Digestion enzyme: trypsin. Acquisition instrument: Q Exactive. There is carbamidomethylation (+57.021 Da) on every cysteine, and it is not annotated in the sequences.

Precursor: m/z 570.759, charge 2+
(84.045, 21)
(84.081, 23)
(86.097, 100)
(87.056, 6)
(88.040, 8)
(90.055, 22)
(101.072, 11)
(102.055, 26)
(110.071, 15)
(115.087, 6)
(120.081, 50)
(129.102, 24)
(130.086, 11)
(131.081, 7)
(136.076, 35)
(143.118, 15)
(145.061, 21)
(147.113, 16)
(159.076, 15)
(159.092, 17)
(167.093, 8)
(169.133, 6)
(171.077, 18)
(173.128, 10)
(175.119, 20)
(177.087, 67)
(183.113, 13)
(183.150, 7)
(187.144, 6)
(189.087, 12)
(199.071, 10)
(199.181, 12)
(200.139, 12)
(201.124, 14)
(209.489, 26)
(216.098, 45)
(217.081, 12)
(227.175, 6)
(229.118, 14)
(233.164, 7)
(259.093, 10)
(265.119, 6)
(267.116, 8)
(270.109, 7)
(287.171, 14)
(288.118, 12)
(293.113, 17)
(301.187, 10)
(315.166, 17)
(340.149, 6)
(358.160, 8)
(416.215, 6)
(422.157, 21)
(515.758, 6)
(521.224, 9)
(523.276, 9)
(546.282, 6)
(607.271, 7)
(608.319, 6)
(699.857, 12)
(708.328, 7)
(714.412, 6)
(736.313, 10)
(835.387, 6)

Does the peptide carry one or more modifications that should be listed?
Nope.

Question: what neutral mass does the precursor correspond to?
1139.503 Da = 2 × (m/z − 1.00728).

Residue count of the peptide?
11 residues.

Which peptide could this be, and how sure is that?
  SGAVYEEVESA [99%]

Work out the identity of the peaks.
84.045 = immonium E-H2O; 90.055 = y1; 102.055 = immonium E; 136.076 = immonium Y; 145.061 = b2; 159.076 = y2-H2O; 177.087 = y2; 216.098 = b3; 287.171 = a4; 288.118 = y3-H2O; 315.166 = b4; 340.149 = int EEV-H2O; 358.160 = int EEV; 422.157 = int YEE; 521.224 = int VYEE; 607.271 = b6; 736.313 = b7; 835.387 = b8

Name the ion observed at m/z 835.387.
Ion b8 is the peak at m/z 835.387: the first 8 residues (SGAVYEEV), charge 1+.